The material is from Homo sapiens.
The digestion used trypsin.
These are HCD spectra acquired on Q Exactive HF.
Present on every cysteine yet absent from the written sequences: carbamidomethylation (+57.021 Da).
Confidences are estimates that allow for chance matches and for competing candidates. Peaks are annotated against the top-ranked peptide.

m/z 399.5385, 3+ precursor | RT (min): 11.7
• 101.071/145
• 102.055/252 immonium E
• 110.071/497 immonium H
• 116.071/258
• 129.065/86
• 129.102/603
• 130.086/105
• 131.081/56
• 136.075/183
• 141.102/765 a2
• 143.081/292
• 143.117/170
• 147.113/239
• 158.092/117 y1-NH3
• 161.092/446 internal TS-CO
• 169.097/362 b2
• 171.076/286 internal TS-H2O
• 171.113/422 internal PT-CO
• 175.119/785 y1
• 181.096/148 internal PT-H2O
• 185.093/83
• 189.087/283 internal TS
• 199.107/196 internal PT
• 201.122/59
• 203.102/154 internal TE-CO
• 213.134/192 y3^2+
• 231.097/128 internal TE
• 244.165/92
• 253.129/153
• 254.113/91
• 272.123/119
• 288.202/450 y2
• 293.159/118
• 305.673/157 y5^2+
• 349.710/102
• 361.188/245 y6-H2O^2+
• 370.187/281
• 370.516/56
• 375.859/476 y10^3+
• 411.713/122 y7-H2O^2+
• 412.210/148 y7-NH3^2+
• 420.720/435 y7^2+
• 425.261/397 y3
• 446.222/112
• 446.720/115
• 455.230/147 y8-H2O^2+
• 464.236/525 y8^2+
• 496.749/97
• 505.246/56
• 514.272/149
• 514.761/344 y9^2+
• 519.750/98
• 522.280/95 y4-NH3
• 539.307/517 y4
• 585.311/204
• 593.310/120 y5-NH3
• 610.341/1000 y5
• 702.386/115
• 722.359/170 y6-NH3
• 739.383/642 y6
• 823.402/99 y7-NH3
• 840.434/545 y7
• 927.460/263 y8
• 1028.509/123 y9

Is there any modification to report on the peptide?
No modification to report.

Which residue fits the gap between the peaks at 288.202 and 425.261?
The interval measures 137.059 and matches histidine (H), residue mass 137.059.

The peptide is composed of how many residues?
11 residues long.

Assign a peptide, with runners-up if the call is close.
APTSTEANHIR - confident